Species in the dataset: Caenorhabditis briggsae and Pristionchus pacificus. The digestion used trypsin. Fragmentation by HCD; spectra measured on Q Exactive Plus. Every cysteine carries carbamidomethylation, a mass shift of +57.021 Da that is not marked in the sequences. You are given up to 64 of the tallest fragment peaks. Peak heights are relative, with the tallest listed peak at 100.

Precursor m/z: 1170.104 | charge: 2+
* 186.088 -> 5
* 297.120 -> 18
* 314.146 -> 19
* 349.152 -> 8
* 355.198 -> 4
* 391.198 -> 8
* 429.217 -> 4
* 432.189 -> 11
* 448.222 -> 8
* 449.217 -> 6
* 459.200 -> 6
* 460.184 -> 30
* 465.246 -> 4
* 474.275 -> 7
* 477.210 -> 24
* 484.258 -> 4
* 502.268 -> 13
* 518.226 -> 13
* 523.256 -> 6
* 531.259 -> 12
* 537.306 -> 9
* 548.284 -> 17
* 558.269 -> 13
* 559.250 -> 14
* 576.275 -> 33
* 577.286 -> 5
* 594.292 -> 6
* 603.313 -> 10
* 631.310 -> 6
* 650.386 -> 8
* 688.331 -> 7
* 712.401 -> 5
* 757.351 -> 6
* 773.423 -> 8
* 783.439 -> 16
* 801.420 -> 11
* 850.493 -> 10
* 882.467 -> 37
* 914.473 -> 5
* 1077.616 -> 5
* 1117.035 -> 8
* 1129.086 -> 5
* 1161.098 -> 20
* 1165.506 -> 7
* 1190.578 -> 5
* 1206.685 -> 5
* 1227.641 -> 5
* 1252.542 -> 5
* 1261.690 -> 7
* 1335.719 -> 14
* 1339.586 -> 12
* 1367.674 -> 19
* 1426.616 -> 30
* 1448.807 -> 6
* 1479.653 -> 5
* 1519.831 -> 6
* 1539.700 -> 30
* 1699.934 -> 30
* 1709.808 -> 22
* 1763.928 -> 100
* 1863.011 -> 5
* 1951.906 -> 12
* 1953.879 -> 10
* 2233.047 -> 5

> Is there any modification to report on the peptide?
Yes; oxidation on M7.

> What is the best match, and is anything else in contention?
QGQYVPM(ox)AIEEQVTVIYAGVK
Match confidence: 99%

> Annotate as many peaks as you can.
m/z 1763.93: y16
m/z 882.47: y16++
m/z 576.28: b5
m/z 460.18: b4-NH3
m/z 1699.93: y16-CH4SO
m/z 477.21: b4
m/z 1161.10: p-H2O++
m/z 314.15: b3
m/z 297.12: b3-NH3
m/z 548.28: a5
m/z 1335.72: y12
m/z 559.25: b5-NH3
m/z 558.27: b5-H2O
m/z 850.49: y8
m/z 537.31: y5
m/z 448.22: GQYV internal
m/z 391.20: QYV internal
m/z 650.39: y6
m/z 349.15: GQY internal
m/z 1448.81: y13
m/z 449.22: a4
m/z 1519.83: y14
m/z 459.20: b4-H2O
m/z 1206.69: y11
m/z 186.09: b2
m/z 1863.01: y17
m/z 1077.62: y10
m/z 429.22: PM(ox)AI internal

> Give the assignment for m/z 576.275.
The ion at m/z 576.275 is b5, corresponding to the first 5 residues (QGQYV), charge 1+.